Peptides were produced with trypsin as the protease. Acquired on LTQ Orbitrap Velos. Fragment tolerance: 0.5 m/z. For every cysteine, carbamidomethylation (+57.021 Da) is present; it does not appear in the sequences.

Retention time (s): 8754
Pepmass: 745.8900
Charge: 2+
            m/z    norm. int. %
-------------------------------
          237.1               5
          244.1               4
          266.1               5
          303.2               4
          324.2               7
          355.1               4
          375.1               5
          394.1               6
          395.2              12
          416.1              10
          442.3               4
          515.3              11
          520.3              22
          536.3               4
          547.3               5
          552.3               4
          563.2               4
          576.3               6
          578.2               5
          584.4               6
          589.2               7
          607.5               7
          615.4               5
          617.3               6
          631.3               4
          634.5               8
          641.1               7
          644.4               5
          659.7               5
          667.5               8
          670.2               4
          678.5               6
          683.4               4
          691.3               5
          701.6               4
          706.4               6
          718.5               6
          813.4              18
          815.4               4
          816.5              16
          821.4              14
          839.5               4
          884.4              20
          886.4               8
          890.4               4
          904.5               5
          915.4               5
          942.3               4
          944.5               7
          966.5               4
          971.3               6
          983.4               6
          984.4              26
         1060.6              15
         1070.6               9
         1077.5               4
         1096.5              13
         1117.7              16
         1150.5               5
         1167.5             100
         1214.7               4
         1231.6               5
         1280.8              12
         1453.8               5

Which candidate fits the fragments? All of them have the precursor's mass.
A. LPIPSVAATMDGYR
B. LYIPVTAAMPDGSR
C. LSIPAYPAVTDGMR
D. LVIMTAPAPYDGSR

Select A (LPIPSVAATMDGYR). Tally of matched b and y ions: 14 for A, 2 for B, 4 for C and 0 for D.

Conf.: very high
Assignments: y11 at 1167.5 | y8 at 884.4 | y7 at 813.4 | b11 at 1096.5 | y3 at 395.2 | y12 at 1280.8 | y10 at 1070.6 | b6-H2O at 589.2 | b3 at 324.2 | b6 at 607.5 | y11 2+ at 584.4 | b7 at 678.5 | y9 at 983.4 | y11-NH3 at 1150.5 | y9-NH3 at 966.5